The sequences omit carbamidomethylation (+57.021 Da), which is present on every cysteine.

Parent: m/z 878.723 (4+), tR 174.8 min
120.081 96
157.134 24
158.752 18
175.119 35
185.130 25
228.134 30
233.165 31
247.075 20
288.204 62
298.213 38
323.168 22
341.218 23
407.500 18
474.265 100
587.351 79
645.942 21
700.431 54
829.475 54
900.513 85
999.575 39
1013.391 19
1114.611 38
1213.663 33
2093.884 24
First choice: LALLGDAAHTIHPLAGQGVNLGFMDVAELIGEIR
Match confidence: fairly high
PTMs: none
Molecular formula: C157H255N43O46S
Calculated mass: 3510.8657 Da
Protein: Monooxygenase (visC, B4F0P0)
Protein's organism: Proteus mirabilis
Observed mass: 3510.863 Da
Stretches of unproven order: L1-A2, L4-H12, P13-M24, G31-E32
Marked peaks:
474.265  y4
120.081  F immonium
900.513  y8
587.351  y5
288.204  y2
700.431  y6
829.475  y7
999.575  y9
298.213  b3
1114.611  y10
175.119  y1
1213.663  b12
228.134  internal-NL
185.130  b2
157.134  a2
247.075  internal-MD

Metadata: Organisms in this study: Candida albicans and Proteus mirabilis HI4320. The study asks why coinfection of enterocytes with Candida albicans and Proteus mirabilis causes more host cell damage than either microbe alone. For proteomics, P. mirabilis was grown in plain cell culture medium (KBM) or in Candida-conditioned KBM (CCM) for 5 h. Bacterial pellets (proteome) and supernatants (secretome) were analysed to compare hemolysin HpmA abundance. Sample details: strain: HI4320; medium: KBM cell culture medium; treatment: none (unconditioned medium); time: 5 h. The sample was digested using trypsin. The experiment used Q Exactive HF as its mass spectrometer.